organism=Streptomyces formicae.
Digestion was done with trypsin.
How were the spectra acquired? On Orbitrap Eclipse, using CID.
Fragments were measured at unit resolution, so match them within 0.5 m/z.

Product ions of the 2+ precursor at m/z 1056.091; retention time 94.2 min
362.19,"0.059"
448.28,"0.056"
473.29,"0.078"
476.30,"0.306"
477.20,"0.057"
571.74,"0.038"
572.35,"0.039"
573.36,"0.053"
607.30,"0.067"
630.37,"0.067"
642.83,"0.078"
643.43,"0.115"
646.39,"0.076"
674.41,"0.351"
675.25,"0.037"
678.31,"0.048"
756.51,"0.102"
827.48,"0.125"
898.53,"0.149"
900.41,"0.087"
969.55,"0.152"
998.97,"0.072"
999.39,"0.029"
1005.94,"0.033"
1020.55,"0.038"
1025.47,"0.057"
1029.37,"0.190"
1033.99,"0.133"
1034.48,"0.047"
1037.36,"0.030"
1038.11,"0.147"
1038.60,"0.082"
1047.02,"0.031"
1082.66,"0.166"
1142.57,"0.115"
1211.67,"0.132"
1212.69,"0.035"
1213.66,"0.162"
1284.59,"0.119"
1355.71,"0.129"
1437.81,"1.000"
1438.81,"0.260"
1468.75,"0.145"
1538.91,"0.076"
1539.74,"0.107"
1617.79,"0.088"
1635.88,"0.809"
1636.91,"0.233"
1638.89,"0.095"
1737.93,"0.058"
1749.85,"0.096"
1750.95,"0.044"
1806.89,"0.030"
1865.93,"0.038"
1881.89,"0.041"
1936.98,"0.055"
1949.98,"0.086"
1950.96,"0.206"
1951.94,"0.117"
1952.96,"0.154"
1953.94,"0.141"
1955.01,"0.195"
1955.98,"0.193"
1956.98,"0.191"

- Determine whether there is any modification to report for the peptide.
  Yes - a TMTpro tag on the N-terminus.

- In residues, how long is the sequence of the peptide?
  The peptide has 18 residues.

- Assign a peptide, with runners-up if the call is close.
  (+304.21)-GNPTPEELAAALAVVQAR (confident, 99%)

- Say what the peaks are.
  {"y4": 473.29, "y5": 572.35, "y6": 643.43, "y7": 756.51, "y8": 827.48, "y9": 898.53, "y10": 969.55, "y11": 1082.66, "y12": 1211.67, "y14": 1437.81, "y15": 1538.91, "y16": 1635.88, "y17": 1749.85, "b1": 362.19, "b2": 476.30, "b3": 573.36, "b4": 674.41, "b6": 900.41, "b7": 1029.37, "b8": 1142.57, "b9": 1213.66, "b10": 1284.59, "b11": 1355.71, "b12": 1468.75, "b13": 1539.74, "b14": 1638.89, "b15": 1737.93, "b16": 1865.93, "b17": 1936.98, "y16-H2O": 1617.79, "a2": 448.28, "a4": 646.39, "parent-H2O 2+": 1047.02, "b2 isotope": 477.20, "b4 isotope": 675.25, "y12 isotope": 1212.69, "y14 isotope": 1438.81, "y16 isotope": 1636.91, "y17 isotope": 1750.95}

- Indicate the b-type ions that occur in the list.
  b1, b2, b3, b4, b6, b7, b8, b9, b10, b11, b12, b13, b14, b15, b16 and b17.

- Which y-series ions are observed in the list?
  y4, y5, y6, y7, y8, y9, y10, y11, y12, y14, y15, y16 and y17.

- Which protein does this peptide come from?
  Acyl-CoA carboxylase subunit epsilon (J4032_04975, A0ABY3WKB7), residues 7 to 24 (other genes whose proteins hold it: 1).

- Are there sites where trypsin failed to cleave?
  No site was missed.